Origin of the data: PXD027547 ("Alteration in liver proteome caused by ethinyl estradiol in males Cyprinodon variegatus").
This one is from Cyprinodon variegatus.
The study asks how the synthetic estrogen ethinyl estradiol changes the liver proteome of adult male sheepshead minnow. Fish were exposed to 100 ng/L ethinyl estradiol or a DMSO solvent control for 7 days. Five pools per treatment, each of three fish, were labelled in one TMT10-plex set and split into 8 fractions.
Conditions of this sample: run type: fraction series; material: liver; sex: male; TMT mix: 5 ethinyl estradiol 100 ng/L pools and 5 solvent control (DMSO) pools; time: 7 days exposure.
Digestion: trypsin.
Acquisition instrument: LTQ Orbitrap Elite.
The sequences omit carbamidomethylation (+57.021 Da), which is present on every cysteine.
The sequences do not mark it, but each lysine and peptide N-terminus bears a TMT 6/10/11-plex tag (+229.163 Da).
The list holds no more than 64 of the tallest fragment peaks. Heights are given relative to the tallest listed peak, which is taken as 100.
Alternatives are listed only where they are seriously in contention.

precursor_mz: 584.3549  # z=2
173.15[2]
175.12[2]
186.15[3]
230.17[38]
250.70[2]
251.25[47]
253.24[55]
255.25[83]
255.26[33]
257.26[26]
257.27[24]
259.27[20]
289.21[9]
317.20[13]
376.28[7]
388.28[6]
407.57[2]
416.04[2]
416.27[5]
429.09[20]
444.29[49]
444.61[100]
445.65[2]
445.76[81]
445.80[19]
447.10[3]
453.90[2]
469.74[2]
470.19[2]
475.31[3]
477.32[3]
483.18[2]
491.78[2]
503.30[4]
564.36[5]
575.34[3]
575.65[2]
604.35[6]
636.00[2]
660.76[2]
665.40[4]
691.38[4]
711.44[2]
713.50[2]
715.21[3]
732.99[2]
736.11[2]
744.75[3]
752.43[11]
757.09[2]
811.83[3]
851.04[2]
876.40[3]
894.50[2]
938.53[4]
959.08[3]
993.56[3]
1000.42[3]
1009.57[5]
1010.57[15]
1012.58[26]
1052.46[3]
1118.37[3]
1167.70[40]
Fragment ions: 376.28 y1 +K, 477.32 y2 +T, 564.36 y3 +S, 665.40 y4 +T, 752.43 y5 +S, 317.20 b1 +S, 416.27 b2 +V, 503.30 b3 +S, 604.35 b4 +T, 691.38 b5 +S, 289.21 a1, 388.28 a2, 475.31 a3, 575.34 precursor-H2O(2+), 1167.70 precursor, 230.17 cleaved tag
Top candidate: SVSTSTK
Posterior probability: 0.90
Lower-ranked matches: nothing close
Modifications: only the fixed ones
Protein: DnaJ heat shock protein family (Hsp40) member B6b (A0A3Q2CL37)
Species: Cyprinodon variegatus
Order not fixed by the main ion series: none